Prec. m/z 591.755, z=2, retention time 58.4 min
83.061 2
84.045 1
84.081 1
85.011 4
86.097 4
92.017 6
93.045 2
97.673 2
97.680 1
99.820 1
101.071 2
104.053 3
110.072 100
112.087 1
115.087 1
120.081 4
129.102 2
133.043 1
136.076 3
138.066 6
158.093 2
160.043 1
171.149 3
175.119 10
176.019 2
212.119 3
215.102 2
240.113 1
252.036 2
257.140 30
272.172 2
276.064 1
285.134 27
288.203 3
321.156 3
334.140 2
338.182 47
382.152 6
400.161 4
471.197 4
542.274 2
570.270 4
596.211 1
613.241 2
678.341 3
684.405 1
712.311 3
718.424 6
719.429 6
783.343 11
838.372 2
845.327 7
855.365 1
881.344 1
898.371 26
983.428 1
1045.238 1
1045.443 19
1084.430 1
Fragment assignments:
175.119,y1 +R
338.182,y2 +Y
613.241,y4 +C(+57.02)D
712.311,y5 +V
783.343,y6 +A
898.371,y7 +D
1045.443,y8 +F
285.134,b2 +HF
400.161,b3 +D
471.197,b4 +A
570.270,b5 +V
845.327,b7 +C(+57.02)D
158.093,y1-NH3
321.156,y2-NH3
596.211,y4-NH3
881.344,y7-NH3
382.152,b3-H2O
257.140,a2
542.274,a5
276.064,int. C(+57.02)D
334.140,int. FDA
110.072,immonium H
112.087,immonium R-NH3
120.081,immonium F
133.043,immonium C(cam)
136.076,immonium Y
Leading candidate: HFDAVC(+57.02)DYR
Reliability: confident
Formula: C51H71N15O16S
Theoretical neutral mass: 1181.4924 Da
Share of listed intensity explained: 80%
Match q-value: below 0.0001
Source protein: Uncharacterized protein (LtaPh_0202800, A0A640K837)
Observed mass: 1181.495 Da
Order taken from the database: C6-D7

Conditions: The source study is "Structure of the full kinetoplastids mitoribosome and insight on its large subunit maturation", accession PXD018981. Species in the dataset: Leishmania tarentolae and Trypanosoma cruzi cruzi. Digested with trypsin. Fragmentation was carried out by HCD, with Q Exactive as the instrument.